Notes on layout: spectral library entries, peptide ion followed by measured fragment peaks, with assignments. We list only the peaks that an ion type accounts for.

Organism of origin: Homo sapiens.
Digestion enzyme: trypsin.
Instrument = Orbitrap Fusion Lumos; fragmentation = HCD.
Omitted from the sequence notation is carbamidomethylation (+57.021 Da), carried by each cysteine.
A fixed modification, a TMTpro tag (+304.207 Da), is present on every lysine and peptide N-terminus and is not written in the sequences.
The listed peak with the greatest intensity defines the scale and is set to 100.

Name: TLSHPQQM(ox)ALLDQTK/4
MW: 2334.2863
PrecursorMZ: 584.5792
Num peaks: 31
229.118 6 LD internal
244.093 8 DQ internal
276.688 5 y2++
305.214 8 intact tag
331.712 8 y3-H2O++
354.177 5 PQQ internal
372.222 5 b4++
406.262 5 b1
451.320 83 y1
484.778 19 b6++
501.212 5 PQQM(ox) internal
534.357 8 y2-H2O
548.807 58 b7++
552.368 62 y2
572.249 9 PQQM(ox)A internal
606.378 13 b3
622.325 57 b8++
657.843 100 b9++
662.415 5 y3-H2O
663.399 18 y3-NH3
680.426 11 y3
714.385 35 b10++
714.886 37 b10++ M+1
715.442 10 a4
725.427 8 b4-H2O
743.437 37 b4
770.927 5 b11++
777.442 6 y4-H2O
795.453 15 y4
828.441 6 b12++
828.942 9 b12++ M+1
Estimated confidence: 99%

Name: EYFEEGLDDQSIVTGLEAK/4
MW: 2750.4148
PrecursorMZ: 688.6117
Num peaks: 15
120.081 49 imm F
136.076 10 imm Y
305.214 11 intact tag
434.257 18 b1
451.320 100 y1
522.357 74 y2
597.320 50 b2
651.400 42 y3
744.389 47 b3
821.505 17 y5
873.431 53 b4
922.553 18 y6
1002.474 19 b5
1059.495 44 b6
1172.578 13 b7
Estimated confidence: 99%